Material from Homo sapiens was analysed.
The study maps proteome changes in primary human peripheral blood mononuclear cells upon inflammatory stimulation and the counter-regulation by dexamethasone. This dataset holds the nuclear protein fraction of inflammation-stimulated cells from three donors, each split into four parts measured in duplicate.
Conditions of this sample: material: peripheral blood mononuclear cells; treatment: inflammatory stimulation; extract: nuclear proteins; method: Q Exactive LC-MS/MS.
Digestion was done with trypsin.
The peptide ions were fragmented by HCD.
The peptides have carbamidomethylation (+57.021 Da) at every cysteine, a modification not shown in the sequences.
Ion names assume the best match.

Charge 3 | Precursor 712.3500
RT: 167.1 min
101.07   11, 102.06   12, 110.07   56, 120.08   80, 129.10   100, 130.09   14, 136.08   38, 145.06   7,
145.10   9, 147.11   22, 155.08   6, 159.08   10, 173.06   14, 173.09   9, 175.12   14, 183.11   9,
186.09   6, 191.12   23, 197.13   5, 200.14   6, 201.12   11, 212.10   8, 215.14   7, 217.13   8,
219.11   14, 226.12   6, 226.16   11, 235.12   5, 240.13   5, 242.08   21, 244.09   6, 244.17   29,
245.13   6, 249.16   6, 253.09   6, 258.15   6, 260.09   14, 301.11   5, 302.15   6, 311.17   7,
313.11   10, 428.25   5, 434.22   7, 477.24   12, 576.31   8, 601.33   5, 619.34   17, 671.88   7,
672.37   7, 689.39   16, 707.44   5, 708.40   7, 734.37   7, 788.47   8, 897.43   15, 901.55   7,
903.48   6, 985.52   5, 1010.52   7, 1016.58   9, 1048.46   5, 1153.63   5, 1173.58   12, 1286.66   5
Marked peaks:
147.11: y1
434.22: y4
619.34: y6
734.37: y7
897.43: y8
1010.52: y9
1173.58: y10
1286.66: y11
219.11: b2
129.10: y1-H2O
130.09: y1-NH3
258.15: y2-H2O
601.33: y6-H2O
302.15: b3-H2O
191.12: a2
244.09: internal ADG
301.11: internal DGQ
101.07: immonium Q
102.06: immonium E
120.08: immonium F
136.08: immonium Y
Suggested sequence: FATASADGQIYIYDGKTGEK
Posterior probability: 90%
Modified residues: none; Elemental formula: C95H143N23O33; Explained intensity: 49%; Protein match: WD repeat-containing protein 1 (WDR1, O75083); Residues: 204-223; Measured neutral mass: 2134.028 Da; Residues the ladder does not order: F1-A2, T3-Q9, G15-K16, T17-E19